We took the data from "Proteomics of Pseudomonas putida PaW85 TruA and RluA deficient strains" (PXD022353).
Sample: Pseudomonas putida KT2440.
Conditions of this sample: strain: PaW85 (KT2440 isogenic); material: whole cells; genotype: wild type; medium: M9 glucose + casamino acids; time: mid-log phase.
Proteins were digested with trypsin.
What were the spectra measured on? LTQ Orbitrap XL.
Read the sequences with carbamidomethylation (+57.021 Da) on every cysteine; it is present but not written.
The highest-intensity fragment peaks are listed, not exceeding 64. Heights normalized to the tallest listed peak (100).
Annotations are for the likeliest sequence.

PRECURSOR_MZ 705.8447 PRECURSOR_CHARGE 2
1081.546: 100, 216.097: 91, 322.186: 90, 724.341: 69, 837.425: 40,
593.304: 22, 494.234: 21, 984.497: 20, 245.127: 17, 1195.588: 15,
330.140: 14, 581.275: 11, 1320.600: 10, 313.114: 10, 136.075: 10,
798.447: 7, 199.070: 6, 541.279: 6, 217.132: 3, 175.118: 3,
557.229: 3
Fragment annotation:
mz,ion
175.118,y1
322.186,y2
494.234,y4
593.304,y5
724.341,y6
837.425,y7
984.497,y8
1081.546,y9
541.279,y9++
1195.588,y10
216.097,b2
330.140,b3
199.070,b2-NH3
313.114,b3-NH3
557.229,b5-NH3
217.132,internal-PF-CO
245.127,internal-PF
Best hit: TNNPFIMVGDFR
Certainty: confident, 99%
PTMs: none; Share of listed intensity explained: 93%; Source protein: Uncharacterized protein (PP_1788, Q88LY8); Organism: Pseudomonas putida; Order not shown by the fragments: T1-N2, G9-D10